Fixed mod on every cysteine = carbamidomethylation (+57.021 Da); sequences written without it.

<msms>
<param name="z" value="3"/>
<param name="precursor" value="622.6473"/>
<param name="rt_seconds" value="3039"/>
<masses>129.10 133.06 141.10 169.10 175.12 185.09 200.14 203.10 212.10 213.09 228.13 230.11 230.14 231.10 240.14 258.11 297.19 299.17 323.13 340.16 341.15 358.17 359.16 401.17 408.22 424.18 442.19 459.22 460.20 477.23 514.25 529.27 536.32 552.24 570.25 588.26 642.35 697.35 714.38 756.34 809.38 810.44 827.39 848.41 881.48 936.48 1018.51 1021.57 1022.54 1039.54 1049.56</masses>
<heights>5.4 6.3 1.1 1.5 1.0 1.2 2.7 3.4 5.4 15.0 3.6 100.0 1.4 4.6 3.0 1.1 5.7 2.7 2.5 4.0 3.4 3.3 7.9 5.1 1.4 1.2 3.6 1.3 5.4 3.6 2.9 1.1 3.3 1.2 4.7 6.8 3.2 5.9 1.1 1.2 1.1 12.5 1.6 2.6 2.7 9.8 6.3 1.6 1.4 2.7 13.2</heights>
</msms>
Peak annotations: y1+ (133.06), y2+ (230.11), y10+ (1039.54), b2+ (231.10), b3+ (359.16), b4+ (460.20), b5+ (588.26), b8+ (827.39), y2-H2O+ (212.10), b2-H2O+ (213.09), b3-H2O+ (341.15), b4-H2O+ (442.19), b5-H2O+ (570.25), b8-H2O+ (809.38), a2+ (203.10), internal PA-CO (141.10), internal PA (169.10), internal AK (200.14), internal PAA (240.14), internal EQ (258.11), internal PAK (297.19), internal QTQ-H2O (340.16), internal QTQ (358.17), internal PTSD (401.17), internal PAAPA (408.22), internal PTSDI (514.25), internal PAAPAK (536.32)
Peptide candidates:
  TEQTQPAAPAKPTSDIPN - 0.90
PTMs: none; Chemical formula: C79H128N22O30; Theoretical neutral mass: 1864.9167 Da; Error: +1.8 ppm; Matched intensity: 70%; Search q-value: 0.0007; Protein: Protein-export membrane protein SecG (secG, P0AGA1); Location: 93-110; Species: Escherichia coli; Stretches of unproven order: T1-E2, P6-A8, P9-I16

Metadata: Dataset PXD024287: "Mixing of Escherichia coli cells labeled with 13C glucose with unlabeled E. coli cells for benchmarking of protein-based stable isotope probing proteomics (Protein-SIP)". Sample source (organism): Escherichia coli. Sample conditions: strain: K-12; material: cell pellet; medium: M9 minimal medium with glucose. Proteins were digested with trypsin. Fragment spectra were generated by HCD and measured on Q Exactive Plus.